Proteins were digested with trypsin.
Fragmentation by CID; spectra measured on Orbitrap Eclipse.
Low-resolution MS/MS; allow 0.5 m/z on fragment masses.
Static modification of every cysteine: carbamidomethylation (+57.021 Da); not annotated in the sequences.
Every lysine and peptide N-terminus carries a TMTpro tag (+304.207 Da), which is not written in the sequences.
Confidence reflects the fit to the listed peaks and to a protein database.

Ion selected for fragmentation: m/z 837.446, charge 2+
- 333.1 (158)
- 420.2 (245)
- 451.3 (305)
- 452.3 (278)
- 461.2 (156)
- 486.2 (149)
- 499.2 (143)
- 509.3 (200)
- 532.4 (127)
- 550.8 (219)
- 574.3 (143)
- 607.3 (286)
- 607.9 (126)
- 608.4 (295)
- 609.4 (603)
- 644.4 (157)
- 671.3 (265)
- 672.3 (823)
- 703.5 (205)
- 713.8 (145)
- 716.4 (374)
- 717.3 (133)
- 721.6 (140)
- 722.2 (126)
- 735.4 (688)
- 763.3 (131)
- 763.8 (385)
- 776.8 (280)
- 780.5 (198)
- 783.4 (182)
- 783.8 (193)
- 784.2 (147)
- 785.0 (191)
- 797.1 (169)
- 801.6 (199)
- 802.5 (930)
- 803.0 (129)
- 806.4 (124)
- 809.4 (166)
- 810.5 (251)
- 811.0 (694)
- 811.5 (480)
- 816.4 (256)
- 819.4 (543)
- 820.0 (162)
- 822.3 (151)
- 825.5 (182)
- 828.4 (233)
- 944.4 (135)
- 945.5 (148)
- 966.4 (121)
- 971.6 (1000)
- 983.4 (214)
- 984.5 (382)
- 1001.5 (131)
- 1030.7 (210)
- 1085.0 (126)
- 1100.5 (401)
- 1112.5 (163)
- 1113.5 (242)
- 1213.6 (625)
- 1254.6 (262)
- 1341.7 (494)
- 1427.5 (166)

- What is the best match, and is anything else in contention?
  {"DPAGNLVELQQW": "99%"}

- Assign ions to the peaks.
  333.1 = y2, 461.2 = y3, 574.3 = y4, 802.5 = y6, 1254.6 = y11, 420.2 = b1, 971.6 = b7, 1100.5 = b8, 1213.6 = b9, 1341.7 = b10, 499.2 = b2-H2O, 828.4 = precursor-H2O^2

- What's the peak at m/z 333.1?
  The signal at m/z 333.1 is annotated y2: the last 2 residues (QW), charge 1+.